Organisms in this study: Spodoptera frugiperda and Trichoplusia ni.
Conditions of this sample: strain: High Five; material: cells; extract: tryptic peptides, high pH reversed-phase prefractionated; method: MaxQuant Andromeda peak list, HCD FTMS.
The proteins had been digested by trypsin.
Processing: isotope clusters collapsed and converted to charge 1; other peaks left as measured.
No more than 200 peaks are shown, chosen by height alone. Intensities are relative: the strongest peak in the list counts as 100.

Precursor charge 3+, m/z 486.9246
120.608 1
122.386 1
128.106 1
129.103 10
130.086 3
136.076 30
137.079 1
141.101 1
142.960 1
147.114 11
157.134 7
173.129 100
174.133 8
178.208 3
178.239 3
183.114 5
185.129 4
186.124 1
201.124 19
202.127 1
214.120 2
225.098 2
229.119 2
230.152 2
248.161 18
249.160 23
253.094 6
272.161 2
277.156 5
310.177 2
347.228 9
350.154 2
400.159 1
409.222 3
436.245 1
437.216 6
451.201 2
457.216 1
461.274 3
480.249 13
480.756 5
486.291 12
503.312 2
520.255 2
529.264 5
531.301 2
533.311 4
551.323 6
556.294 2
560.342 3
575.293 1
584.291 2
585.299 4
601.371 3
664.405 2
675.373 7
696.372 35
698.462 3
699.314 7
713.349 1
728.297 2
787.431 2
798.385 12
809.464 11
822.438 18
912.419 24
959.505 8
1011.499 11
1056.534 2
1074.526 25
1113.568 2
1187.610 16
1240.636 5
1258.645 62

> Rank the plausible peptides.
SLALDHFDVNVTK
Posterior probability: 0.99

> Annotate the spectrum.
- a2, 173.129
- y11, 1258.645
- y9, 1074.526
- b2, 201.124
- y7, 822.438
- y2, 248.161
- y10, 1187.610
- y8^2+, 480.249
- y1, 147.114
- y1-18, 129.103
- y3, 347.228
- a2 M+1, 174.133
- y8, 959.505
- y6, 675.373
- int LA-28, 157.134
- int DH, 253.094
- int ALDH, 437.216
- b2-18, 183.114
- y11-18, 1240.636
- y10-18^2+, 585.299
- int LA, 185.129
- y5, 560.342
- y4, 461.274
- y1-17, 130.086
- b3, 272.161
- y2-18, 230.152
- int LD, 229.119
- int VN, 214.120
- int DH-28, 225.098
- b2 M+1, 202.127
- int VN-28, 186.124

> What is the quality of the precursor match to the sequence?
The m/z should be 486.9244 in theory, so the error is +0.4 ppm.

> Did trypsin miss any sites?
No missed cleavages.

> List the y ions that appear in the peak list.
y1, y2, y3, y4, y5, y6, y7, y8, y9, y10 and y11.